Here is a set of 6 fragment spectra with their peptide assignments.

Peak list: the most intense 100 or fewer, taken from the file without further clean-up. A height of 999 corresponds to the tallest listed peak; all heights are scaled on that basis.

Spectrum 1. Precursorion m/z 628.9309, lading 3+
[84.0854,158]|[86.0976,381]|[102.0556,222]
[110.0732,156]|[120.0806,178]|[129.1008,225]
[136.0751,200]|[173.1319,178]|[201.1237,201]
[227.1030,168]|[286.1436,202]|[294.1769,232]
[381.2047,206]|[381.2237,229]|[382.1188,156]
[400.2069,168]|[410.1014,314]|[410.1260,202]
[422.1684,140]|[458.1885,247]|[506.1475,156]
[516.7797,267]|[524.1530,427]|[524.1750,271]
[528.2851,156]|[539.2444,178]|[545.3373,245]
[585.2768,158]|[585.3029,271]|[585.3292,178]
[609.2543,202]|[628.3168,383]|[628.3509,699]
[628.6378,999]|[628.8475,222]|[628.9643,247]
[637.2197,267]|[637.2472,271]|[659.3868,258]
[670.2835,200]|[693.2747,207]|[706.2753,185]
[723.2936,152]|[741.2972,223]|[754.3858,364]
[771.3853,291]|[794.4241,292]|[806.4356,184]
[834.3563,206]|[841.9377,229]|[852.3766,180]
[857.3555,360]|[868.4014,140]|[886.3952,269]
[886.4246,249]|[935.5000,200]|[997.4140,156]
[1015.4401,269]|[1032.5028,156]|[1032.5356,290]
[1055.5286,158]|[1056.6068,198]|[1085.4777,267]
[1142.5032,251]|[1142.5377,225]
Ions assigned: 294.1769 y2 +FK | 528.2851 y4 +FS | 585.3029 y5 +G | 886.3952 y8 +DGE | 1015.4401 y9 +E | 458.1885 b5 | 741.2972 b8 +GPE | 129.1008 y1-H2O | 997.4140 y9-H2O | 857.3555 y16-NH3^2 | 723.2936 b8-H2O | 102.0556 E immonium | 120.0806 F immonium
First choice: GPSSEGPEEEDGEGFSFK
Estimated confidence: 90%
Mass error: +0.6 ppm | Taxon: Homo sapiens | Residues the ladder does not order: G1-E5, G6-E8, D11-E13, F15-S16, F17-K18

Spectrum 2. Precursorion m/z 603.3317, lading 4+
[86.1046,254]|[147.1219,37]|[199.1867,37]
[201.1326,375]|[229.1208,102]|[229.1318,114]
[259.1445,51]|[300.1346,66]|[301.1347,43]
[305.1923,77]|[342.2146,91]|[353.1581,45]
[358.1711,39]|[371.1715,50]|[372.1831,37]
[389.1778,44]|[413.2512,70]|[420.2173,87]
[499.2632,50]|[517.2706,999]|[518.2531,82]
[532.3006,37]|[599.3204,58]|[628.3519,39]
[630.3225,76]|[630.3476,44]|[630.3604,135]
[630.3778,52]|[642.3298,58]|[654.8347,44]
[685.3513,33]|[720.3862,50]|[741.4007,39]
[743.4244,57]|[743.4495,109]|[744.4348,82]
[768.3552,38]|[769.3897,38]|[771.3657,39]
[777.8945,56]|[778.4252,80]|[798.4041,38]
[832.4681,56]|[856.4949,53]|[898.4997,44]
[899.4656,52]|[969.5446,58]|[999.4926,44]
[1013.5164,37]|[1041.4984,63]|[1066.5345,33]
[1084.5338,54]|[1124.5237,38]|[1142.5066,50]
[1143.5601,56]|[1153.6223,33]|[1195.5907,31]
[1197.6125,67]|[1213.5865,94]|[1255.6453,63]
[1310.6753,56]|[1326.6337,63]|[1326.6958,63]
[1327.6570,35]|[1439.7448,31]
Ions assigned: 420.2173 y4 | 517.2706 y5 +P | 630.3476 y6 +I | 743.4244 y7 +L | 229.1208 b2 +DI | 685.3513 b7 | 1197.6125 b11 | 599.3204 b11^2 | 777.8945 b14^2 +IDE | 769.3897 b14-NH3^2
First choice: DILATNGVIHYIDELLIPDSAK
Estimated confidence: 90%
Mass error: +7.7 ppm | Taxon: Homo sapiens | Residues the ladder does not order: D1-I2, L3-G7, V8-Y11, I12-E14, D19-K22

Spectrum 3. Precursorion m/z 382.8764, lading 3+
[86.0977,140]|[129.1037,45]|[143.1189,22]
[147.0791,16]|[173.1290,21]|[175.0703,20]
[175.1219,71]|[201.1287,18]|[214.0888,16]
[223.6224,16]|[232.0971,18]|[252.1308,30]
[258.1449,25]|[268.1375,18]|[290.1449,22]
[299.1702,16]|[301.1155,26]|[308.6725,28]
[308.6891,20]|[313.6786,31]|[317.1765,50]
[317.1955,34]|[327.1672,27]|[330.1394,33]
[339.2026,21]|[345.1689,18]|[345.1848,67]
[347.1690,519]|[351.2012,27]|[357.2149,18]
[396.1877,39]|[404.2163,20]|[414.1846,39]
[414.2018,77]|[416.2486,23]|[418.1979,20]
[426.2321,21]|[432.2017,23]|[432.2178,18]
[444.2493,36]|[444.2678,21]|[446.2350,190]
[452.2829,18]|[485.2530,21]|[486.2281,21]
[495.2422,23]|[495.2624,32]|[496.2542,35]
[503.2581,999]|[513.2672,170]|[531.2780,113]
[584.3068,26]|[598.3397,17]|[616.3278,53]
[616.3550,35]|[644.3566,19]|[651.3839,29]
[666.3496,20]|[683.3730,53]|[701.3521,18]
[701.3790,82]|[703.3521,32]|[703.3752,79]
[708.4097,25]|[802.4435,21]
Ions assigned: 175.1219 y1 +R | 290.1449 y2 +D | 347.1690 y3 +G | 446.2350 y4 +V | 223.6224 y4^2 | 503.2581 y5 +G | 252.1308 y5^2 | 308.6725 y6^2 +L | 703.3752 y7 +S | 802.4435 y8 +V | 175.0703 b2 +SS | 232.0971 b3 +G | 444.2493 b5 +IV | 531.2780 b6 +S | 644.3566 b7 +L | 701.3790 b8 +G | 330.1394 y3-NH3 | 485.2530 y5-H2O | 486.2281 y5-NH3 | 598.3397 y6-H2O | 327.1672 b4-H2O | 426.2321 b5-H2O | 513.2672 b6-H2O | 683.3730 b8-H2O | 147.0791 a2 | 416.2486 a5 | 258.1449 internal SGI | 357.2149 internal SGIV | 86.0977 L/I immonium
First choice: SSGIVSLGVGDR
Estimated confidence: 99%
Mass error: +2.9 ppm | Taxon: Homo sapiens | Residues the ladder does not order: none

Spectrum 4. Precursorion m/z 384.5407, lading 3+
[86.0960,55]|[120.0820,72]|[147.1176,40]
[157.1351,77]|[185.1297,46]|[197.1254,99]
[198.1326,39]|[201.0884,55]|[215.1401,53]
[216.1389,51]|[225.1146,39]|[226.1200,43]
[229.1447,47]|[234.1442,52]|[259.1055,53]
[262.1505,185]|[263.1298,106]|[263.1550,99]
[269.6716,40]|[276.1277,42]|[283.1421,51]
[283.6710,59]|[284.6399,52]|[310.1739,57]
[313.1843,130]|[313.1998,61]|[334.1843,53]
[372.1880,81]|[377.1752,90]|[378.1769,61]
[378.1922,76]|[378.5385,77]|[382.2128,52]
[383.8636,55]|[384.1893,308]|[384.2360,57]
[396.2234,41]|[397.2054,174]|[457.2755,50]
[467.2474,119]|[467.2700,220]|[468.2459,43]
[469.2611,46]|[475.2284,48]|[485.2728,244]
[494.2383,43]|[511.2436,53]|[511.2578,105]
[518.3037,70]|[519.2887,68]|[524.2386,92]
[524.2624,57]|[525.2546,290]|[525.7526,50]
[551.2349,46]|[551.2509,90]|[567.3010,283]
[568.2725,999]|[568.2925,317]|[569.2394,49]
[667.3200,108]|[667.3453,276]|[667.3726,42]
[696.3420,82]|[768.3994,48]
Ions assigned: 310.1739 y2 +YK | 397.2054 y3 +S | 511.2578 y4 +N | 568.2725 y5 +G | 284.6399 y5^2 | 667.3453 y6 +V | 768.3994 y7 +T | 185.1297 b2 +AL | 313.1843 b3 +Q | 485.2728 b5 +AT | 551.2509 y5-NH3 | 276.1277 y5-NH3^2 | 467.2700 b5-H2O | 157.1351 a2 | 457.2755 a5 | 378.5385 precursor-H2O^3 | 259.1055 internal GNS | 372.1880 internal TVGN | 86.0960 L/I immonium
First choice: ALQATVGNSYK
Estimated confidence: 99%
Mass error: +1.8 ppm | Taxon: Homo sapiens | Residues the ladder does not order: A1-L2, Y10-K11

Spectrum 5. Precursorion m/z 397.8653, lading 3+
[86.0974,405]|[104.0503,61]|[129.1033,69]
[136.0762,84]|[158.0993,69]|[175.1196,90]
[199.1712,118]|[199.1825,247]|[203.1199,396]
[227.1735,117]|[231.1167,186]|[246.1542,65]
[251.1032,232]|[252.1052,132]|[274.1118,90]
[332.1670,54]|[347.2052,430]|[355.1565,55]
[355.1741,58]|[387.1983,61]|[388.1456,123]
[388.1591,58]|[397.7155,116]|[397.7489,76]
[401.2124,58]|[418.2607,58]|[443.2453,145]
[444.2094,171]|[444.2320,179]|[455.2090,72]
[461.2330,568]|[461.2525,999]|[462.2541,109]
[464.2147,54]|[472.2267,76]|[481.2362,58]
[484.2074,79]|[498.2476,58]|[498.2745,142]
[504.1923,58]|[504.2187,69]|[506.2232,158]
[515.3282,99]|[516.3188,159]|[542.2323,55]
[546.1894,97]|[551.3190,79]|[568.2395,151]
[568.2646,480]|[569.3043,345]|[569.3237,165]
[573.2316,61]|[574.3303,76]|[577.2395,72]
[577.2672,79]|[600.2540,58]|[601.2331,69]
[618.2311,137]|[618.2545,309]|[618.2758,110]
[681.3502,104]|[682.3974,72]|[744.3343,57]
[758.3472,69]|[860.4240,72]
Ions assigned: 175.1196 y1 +R | 246.1542 y2 +A | 347.2052 y3 +T | 461.2525 y4 +N | 574.3303 y5 +I | 860.4240 y8 +GDN | 481.2362 y9^2 +T | 231.1167 b2 +MV | 332.1670 b3 +T | 504.2187 b5 +GD | 618.2545 b6 +N | 443.2453 y4-H2O | 472.2267 y9-H2O^2 | 600.2540 b6-H2O | 601.2331 b6-NH3 | 203.1199 a2 | 388.1456 internal TGDN | 86.0974 L/I immonium | 104.0503 M immonium | 462.2541 y4+i
First choice: MVTGDNINTAR
Estimated confidence: 99%
Mass error: +2.3 ppm | Residues the ladder does not order: M1-V2, G4-D5

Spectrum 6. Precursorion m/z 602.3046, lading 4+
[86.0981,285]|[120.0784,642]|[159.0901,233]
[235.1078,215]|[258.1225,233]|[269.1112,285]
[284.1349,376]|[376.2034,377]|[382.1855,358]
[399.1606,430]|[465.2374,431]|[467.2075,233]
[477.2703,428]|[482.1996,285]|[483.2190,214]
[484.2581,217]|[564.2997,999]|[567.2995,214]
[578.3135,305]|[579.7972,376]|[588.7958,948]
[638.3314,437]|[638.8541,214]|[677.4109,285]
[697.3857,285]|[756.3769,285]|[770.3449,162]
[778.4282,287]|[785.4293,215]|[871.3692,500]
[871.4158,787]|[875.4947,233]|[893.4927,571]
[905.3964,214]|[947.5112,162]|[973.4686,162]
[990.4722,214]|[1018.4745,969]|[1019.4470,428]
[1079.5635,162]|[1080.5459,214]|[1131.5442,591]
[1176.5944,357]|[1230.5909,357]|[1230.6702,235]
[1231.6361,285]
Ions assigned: 477.2703 y4 | 564.2997 y5 +S | 778.4282 y7 +TL | 1176.5944 y10 +PWD | 588.7958 y10^2 | 638.3314 y11^2 +V | 269.1112 b2 +MH | 382.1855 b3 +I | 871.3692 b7 | 1131.5442 b9 +FI | 1230.5909 b10 +V | 579.7972 y10-H2O^2 | 578.3135 b5-H2O | 86.0981 L/I immonium | 120.0784 F immonium | 159.0901 W immonium
First choice: MHITLC(+57.02)DFIVPWDTLSTTQK
Estimated confidence: 90%
Mass error: +5.5 ppm | Taxon: Homo sapiens | Residues the ladder does not order: M1-H2, T4-D7, F8-I9, P11-D13, T14-L15, T17-K20

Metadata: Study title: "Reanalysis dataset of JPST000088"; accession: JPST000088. Species: Homo sapiens. Raw data were re-searched with three search engines and a combined score under target-decoy FDR control. Runs are repeated analyses of the same fibroblast line, with no experimental groups. Human dermal fibroblast proteome digested, analysed without prefractionation on a two-meter-long monolithic silica C18 capillary column coupled to a TripleTOF 5600; searched with ProteinPilot, X!Tandem and Comet at 1% FDR. Proteolysis: trypsin. The instrument in this experiment was TripleTOF 5600.